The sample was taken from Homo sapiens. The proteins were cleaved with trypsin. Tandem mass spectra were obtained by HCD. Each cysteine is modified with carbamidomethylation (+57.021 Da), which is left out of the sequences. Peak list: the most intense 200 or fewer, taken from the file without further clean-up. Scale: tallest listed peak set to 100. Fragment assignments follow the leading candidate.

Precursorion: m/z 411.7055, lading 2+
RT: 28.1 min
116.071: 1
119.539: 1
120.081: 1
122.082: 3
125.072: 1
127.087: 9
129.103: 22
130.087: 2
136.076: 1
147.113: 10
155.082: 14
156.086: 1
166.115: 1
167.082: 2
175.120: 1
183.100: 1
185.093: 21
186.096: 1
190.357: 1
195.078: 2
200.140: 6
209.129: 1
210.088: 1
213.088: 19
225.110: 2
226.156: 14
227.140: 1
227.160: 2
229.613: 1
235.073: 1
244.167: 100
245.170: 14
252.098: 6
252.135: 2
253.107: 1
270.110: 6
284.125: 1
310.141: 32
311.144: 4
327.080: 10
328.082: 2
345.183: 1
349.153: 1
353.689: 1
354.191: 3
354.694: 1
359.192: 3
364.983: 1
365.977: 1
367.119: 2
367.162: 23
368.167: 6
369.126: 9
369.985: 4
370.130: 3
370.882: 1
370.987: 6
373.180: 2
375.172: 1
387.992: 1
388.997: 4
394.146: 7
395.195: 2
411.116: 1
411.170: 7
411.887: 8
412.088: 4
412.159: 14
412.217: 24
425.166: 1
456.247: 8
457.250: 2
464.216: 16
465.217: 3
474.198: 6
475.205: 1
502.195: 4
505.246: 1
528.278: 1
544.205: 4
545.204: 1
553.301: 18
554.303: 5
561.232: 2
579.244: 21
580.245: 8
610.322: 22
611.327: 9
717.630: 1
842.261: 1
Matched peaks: 244.167 y2 | 310.141 internal PPD | 367.162 b4 | 129.103 y1-H2O | 610.322 y6 | 185.093 a2 | 579.244 b6 | 213.088 b2 | 553.301 y5 | 464.216 b5 | 226.156 y2-H2O | 155.082 internal PG | 245.170 y2 13C | 147.113 y1 | 127.087 internal PG-CO | 611.327 y6 13C | 456.247 y4 | 580.245 b6 13C | 270.110 b3 | 368.167 b4 13C | 252.098 b3-H2O | 554.303 y5 13C | 311.144 internal PPD 13C | 359.192 y3 | 354.191 y7(2+) | 465.217 b5 13C | 195.078 b2-H2O | 561.232 b6-H2O | 457.250 y4 13C | 252.135 internal PGP | 130.087 y1-NH3 | 227.160 y2-H2O 13C | 227.140 y2-NH3 | 186.096 a2 13C | 354.694 y7(2+) 13C | 345.183 y7-H2O(2+) | 349.153 b4-H2O | 156.086 internal PG 13C
Top hit: DPGPPDPK - 99%
Elemental formula: C36H55N9O13
Calculated monoisotopic mass: 821.3919 Da
Mass error: +5.5 ppm
Share of listed intensity explained: 73%
Protein's organism: Homo sapiens
Neutral mass: 821.396 Da